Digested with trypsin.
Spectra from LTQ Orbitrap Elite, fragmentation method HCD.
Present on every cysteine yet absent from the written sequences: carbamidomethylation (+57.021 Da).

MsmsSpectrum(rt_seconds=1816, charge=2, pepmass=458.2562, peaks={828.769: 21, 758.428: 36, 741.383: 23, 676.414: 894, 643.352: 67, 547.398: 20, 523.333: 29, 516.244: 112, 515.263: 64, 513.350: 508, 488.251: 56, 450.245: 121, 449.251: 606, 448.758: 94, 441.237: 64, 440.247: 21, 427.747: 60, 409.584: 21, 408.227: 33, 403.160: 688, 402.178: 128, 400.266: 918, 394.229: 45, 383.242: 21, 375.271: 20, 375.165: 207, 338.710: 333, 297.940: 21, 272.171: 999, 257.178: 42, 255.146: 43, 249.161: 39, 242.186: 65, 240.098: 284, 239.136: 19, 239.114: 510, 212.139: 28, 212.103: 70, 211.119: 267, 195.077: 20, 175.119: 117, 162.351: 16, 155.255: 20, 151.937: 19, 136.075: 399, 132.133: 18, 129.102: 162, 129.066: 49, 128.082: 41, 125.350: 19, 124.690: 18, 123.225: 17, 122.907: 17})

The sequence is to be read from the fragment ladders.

The precursor ion (m/z 458.2562, charge 2+) has a neutral mass of 914.498 Da.

y ladder from the C-terminus, baseline water + proton = 19.018:
y1 175.119: +156.101 = R
y2 272.171: +97.052 = P
y3 400.266: +128.095 = K
y4 513.350: +113.084 = L/I
y5 676.414: +163.064 = Y
Remaining mass between the last y ion and MH+: 239.09 = a stretch of undetermined residues

b fragments, read from the N-terminus, starting with one proton (1.007):
b? 240.098: +239.091 = a stretch of undetermined residues
b? 403.160: +163.062 = Y
b? 516.244: +113.084 = L/I
Spacing between the final b ion and MH+ minus water: 381.25 = a stretch of undetermined residues

So far the sequence reads {239.091}YLKPR, with masses in place of the unread parts. Read L as L or I.

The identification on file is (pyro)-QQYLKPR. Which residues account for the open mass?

239.091: (pyro)-QQ, 239.091 by calculation
Calculated mass 914.497 Da; observed 914.498 Da.

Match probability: 99%
Interpreted peaks:
272.171,y2
400.266,y3
676.414,y5
403.160,b3
449.251,parent-H2O(2+)
513.350,y4
136.075,immonium Y
338.710,y5(2+)
240.098,b2
375.165,a3
175.119,y1
516.244,b4
212.103,a2
242.186,internal LK
488.251,a4
394.229,y6-NH3(2+)
255.146,y2-NH3
257.178,y4(2+)
383.242,y3-NH3